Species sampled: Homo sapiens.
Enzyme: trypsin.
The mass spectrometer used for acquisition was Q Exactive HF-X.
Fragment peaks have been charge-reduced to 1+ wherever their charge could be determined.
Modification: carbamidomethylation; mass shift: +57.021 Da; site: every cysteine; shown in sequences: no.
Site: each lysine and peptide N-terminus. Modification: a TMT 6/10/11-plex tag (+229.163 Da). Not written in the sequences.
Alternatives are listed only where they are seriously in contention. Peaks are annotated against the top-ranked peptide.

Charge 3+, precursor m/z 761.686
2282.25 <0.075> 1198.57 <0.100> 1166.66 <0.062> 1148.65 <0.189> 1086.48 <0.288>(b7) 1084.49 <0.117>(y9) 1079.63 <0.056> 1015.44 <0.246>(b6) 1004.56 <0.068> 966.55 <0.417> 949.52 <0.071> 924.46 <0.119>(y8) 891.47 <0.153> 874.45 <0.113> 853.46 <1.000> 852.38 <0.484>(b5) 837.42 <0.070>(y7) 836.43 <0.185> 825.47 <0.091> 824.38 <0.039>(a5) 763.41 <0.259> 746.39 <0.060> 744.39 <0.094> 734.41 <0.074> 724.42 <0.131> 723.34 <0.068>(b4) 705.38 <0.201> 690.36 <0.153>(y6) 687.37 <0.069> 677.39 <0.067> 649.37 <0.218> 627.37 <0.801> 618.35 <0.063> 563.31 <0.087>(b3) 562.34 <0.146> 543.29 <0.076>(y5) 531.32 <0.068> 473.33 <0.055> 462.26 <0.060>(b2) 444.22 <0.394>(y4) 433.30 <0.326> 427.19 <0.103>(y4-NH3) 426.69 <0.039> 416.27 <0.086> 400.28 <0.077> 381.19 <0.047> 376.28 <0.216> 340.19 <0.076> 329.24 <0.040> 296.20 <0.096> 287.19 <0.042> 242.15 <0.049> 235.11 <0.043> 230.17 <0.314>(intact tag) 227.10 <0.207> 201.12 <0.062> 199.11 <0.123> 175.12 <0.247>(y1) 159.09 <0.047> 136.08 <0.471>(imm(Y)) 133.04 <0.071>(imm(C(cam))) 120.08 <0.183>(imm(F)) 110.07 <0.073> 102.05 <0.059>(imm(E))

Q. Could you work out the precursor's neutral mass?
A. 2282.036 Da, from (m/z − 1.00728) × 3.

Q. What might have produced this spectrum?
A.
* TMTCEYALCSFFVPGDR | 99%